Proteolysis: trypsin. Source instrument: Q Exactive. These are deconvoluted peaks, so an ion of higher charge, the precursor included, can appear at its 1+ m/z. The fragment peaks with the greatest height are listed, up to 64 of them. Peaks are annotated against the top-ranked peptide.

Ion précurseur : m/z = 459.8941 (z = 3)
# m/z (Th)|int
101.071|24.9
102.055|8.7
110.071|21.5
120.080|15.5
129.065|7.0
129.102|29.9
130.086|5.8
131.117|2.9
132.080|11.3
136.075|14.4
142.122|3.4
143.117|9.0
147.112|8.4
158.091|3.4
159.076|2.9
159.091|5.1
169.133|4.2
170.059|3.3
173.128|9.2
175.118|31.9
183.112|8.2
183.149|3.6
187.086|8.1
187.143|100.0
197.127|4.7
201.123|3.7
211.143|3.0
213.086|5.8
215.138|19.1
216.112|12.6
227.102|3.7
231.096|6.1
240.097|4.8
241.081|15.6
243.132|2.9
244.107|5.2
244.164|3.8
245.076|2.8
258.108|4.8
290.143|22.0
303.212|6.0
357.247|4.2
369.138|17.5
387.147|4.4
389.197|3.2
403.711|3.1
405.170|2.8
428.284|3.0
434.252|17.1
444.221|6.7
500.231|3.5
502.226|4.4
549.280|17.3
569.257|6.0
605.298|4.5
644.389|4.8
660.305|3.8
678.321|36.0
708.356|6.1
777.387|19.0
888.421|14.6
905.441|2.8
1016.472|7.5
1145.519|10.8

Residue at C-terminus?
Arginine, symbol R.

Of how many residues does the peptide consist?
The peptide has 11 residues.

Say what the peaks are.
imm. Q = 101.071, imm. E = 102.055, y1-17 = 158.091, y1 = 175.118, a2 = 187.143, b2-18 = 197.127, b2 = 215.138, int. EQ-18 = 240.097, int. LE = 243.132, int. ED = 245.076, int. EQ = 258.108, y2 = 303.212, int. EEQ-18 = 369.138, int. EEQ = 387.147, y6^2 = 389.197, y3 = 434.252, y7-18^2 = 444.221, int. LEEQ = 500.231, y4 = 549.280, y5-18 = 660.305, y5 = 678.321, y6 = 777.387, y7-17 = 888.421, y7 = 905.441, y8-18 = 1016.472, y9-18 = 1145.519

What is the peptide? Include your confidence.
* TLEEQVEDMKR: high

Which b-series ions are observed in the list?
b2.

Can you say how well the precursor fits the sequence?
Theoretical m/z = 459.8941, thus error = -0.1 ppm.

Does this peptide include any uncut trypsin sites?
Cleavage was missed after K10, for a total of 1.

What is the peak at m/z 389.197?
Identity of m/z 389.197: y6^2 - the last 6 residues (VEDMKR), charge 2+.